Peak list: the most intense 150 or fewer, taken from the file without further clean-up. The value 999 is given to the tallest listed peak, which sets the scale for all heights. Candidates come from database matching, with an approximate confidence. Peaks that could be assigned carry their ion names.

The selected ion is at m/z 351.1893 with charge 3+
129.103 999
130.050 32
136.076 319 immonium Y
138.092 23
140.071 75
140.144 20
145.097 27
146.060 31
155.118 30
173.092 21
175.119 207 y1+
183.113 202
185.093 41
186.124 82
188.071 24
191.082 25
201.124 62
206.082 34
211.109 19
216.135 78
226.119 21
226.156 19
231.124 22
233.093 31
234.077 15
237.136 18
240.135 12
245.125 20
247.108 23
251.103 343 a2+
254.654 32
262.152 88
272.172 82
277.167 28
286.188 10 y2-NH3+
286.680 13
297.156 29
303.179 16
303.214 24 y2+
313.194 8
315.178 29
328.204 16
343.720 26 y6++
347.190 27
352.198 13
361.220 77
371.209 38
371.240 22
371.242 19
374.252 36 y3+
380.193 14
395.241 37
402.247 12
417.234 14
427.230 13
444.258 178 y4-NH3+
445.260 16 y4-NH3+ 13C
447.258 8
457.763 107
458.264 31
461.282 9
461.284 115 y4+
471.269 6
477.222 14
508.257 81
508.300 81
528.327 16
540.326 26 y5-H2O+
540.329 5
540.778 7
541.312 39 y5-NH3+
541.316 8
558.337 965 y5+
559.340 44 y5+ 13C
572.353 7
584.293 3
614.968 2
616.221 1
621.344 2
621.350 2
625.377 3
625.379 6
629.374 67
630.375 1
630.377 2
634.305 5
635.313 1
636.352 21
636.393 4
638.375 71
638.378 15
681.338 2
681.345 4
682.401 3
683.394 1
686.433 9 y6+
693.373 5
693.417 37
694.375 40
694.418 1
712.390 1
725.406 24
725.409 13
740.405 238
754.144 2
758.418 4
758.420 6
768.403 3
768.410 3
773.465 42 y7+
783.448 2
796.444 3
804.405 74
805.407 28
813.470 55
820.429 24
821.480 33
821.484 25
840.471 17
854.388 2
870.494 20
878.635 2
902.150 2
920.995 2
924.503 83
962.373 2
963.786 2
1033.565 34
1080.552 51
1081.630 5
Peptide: DYSKPSAKR, almost certain
Calculated mass: 1050.5458 Da; Precursor error: +0.2 ppm; Protein: Cleavage stimulation factor subunit 1 (CSTF1, Q05048); Protein's organism: Homo sapiens

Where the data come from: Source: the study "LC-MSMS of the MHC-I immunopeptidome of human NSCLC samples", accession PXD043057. Sample: Homo sapiens. The sample: material: lung tumor tissue; clinical group: non-small cell lung carcinoma; extract: MHC class I immunoprecipitation (W6/32), eluted peptides. Digestion enzyme: none used. Acquired on orbitrap.